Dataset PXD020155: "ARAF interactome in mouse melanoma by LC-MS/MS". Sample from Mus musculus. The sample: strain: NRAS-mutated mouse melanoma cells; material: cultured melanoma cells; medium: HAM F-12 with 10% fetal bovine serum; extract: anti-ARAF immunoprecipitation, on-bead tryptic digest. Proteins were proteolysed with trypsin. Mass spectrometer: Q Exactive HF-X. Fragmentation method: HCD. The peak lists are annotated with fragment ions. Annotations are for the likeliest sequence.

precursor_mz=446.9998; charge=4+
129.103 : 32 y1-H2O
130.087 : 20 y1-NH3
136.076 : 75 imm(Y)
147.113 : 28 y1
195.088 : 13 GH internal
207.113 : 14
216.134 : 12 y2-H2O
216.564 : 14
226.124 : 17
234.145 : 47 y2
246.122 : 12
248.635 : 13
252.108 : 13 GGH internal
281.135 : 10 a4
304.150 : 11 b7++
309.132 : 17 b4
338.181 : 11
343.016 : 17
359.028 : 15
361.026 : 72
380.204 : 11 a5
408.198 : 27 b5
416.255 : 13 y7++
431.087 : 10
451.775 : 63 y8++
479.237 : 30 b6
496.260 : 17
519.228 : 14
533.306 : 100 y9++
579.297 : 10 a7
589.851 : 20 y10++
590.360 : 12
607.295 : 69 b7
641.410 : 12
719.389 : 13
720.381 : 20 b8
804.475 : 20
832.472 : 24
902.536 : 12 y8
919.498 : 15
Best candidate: GGGHVAQIYAIRQSISK
P(correct): 0.99
Molecular formula: C78H129N25O23; Error: +0.4 ppm; Intensity explained: 67%; Backbone bonds with an ion: 9 of 16; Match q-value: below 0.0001; From protein: Small ribosomal subunit protein uS9 (Rps16, P14131); Location: 74-90; Organism: Mus musculus; Observed mass: 1783.970 Da